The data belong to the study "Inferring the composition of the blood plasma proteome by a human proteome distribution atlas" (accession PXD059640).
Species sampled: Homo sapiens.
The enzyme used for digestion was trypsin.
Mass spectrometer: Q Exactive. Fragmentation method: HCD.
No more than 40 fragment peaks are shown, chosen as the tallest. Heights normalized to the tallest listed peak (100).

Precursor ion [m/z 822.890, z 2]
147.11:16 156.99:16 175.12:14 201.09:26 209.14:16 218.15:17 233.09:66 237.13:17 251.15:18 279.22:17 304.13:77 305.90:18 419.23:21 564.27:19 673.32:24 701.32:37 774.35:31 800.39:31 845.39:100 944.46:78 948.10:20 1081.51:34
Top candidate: YSAELHVAHW[Dioxidation]NSAK
Estimated confidence: 85%
Theoretical neutral mass: 1643.7692 Da
Share of listed intensity explained: 85%
Backbone bonds with an ion: 7 of 13
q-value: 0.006
Protein: Carbonic anhydrase 1 (CA1, P00915)
Residues: 115-128
Protein's organism: Homo sapiens
Measured neutral mass: 1643.765 Da
Residues the ladder does not order: Y1-L5, H9-W10, N11-S12
Labelled peaks:
147.11 16 y1
156.99 16 unknown
175.12 14 unknown
201.09 26 AE internal
209.14 16 HV-CO internal
218.15 17 y2
233.09 66 b2-H2O
237.13 17 HV internal
251.15 18 LH internal
279.22 17 unknown
304.13 77 b3-H2O
305.90 18 unknown
419.23 21 y4
564.27 19 b5
673.32 24 unknown
701.32 37 b6
774.35 31 y6
800.39 31 b7
845.39 100 y7
944.46 78 y8
948.10 20 unknown
1081.51 34 y9